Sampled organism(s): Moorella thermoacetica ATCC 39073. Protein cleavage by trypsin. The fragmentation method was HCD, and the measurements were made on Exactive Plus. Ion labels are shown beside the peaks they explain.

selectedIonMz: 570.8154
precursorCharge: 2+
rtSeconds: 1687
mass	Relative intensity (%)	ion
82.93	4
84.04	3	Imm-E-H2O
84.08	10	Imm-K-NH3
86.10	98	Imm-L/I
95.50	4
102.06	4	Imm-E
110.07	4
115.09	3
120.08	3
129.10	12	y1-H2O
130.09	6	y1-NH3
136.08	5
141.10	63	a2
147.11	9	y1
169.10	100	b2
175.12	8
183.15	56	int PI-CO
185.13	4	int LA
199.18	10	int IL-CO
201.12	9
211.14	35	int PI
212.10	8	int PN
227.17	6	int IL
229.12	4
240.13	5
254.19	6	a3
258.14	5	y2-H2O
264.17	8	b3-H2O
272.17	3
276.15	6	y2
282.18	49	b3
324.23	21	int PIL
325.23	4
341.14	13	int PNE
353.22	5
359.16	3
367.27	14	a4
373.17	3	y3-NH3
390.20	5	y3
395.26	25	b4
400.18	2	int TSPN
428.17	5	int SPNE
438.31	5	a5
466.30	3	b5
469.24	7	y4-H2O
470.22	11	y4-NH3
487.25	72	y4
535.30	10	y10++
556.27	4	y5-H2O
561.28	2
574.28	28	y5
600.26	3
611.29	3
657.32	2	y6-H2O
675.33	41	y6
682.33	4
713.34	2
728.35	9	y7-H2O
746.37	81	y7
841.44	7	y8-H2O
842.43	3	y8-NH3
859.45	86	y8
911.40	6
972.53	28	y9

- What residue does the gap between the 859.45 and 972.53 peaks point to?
  gap=113.08; residue=leucine or isoleucine (L/I); residue mass=113.08

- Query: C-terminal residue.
  K, that is, lysine.

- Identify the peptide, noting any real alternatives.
  #1 APILATSPNEK (confidence 99%)